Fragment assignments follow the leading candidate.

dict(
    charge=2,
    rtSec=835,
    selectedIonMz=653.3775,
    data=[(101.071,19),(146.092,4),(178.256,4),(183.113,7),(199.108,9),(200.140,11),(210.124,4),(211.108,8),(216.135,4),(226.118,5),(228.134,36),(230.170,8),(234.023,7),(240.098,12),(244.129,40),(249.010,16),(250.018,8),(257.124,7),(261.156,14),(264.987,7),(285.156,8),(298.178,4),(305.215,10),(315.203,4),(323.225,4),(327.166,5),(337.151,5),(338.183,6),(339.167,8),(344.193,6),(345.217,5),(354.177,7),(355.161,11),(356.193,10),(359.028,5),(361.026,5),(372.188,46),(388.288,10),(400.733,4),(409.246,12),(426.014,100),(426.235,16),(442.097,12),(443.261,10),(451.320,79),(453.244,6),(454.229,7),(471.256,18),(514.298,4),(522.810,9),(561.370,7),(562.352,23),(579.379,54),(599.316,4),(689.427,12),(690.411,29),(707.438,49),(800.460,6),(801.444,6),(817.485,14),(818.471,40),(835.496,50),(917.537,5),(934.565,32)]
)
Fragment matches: y1 +K[TMTpro] at 451.320 | y2 +Q at 579.379 | y3 +Q at 707.438 | y4 +Q at 835.496 | y5 +V at 934.565 | b3 +SGV at 244.129 | b4 +Q at 372.188 | b5 +V at 471.256 | b6 +Q at 599.316 | y2-H2O at 561.370 | y2-NH3 at 562.352 | y3-H2O at 689.427 | y3-NH3 at 690.411 | y4-H2O at 817.485 | y4-NH3 at 818.471 | y5-NH3 at 917.537 | b3-H2O at 226.118 | b4-H2O at 354.177 | b4-NH3 at 355.161 | b5-H2O at 453.244 | b5-NH3 at 454.229 | a3 at 216.135 | a4 at 344.193 | a5 at 443.261 | internal VQ-CO at 200.140 | internal VQ at 228.134 | internal QQ at 257.124 | internal GVQ at 285.156 | internal QVQ at 356.193 | immonium Q at 101.071 | tag ion at 305.215
ID: SGVQVQQQK[TMTpro] (99%)
PTMs: a TMTpro tag on K9
Theoretical neutral mass: 1304.7373 Da
Bonds covered: 6 of 8
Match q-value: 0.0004
Taxon: Mus musculus
Observed mass: 1304.740 Da

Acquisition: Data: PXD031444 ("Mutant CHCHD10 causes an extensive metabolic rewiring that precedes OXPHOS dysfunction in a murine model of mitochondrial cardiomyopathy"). The sample was prepared from Mus musculus. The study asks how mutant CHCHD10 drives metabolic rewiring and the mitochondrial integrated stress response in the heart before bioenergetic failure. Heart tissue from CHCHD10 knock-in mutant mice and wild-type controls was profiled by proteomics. Experimental condition: material: heart. The protease here was trypsin. These are HCD spectra acquired on Orbitrap Fusion Lumos.